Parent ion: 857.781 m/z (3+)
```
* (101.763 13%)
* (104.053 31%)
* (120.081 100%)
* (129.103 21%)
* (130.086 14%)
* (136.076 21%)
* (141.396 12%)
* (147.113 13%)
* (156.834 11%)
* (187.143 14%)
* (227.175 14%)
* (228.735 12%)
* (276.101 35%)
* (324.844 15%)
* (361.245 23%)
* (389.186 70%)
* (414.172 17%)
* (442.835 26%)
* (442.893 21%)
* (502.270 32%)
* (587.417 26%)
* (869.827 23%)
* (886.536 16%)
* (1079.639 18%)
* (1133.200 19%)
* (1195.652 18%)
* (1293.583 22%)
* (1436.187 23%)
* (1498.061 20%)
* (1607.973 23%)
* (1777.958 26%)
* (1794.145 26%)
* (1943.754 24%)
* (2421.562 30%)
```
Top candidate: M[Oxidation]QLINGNQMGELFTDYILLTLK
How sure: very likely
Also possible: n/a
Elemental formula: C115H187N27O35S2
Theoretical neutral mass: 2570.3124 Da
Bond coverage: 7 of 21
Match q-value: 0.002
Source protein: Phospho-sugar mutase (pgcA, A0A0B7H150)
Residues: 325-346
Precursor neutral mass: 2570.321 Da
Order not fixed by the main ion series: M1-Q2, N5-F13, T14-I17, T20-L21
Interpreted peaks: 104.053 is imm(M), 120.081 is imm(F), 129.103 is y1-H2O, 130.086 is y1-NH3, 136.076 is imm(Y), 147.113 is y1, 227.175 is int. LI, 276.101 is b2, 361.245 is y3, 389.186 is b3, 414.172 is int. NGNQ, 502.270 is b4, 587.417 is y5, 1079.639 is y9

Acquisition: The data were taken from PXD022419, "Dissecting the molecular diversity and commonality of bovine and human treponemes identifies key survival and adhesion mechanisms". Sample details: material: cell pellet. Cleavage enzyme: trypsin. Measurements were performed with Q Exactive as the instrument.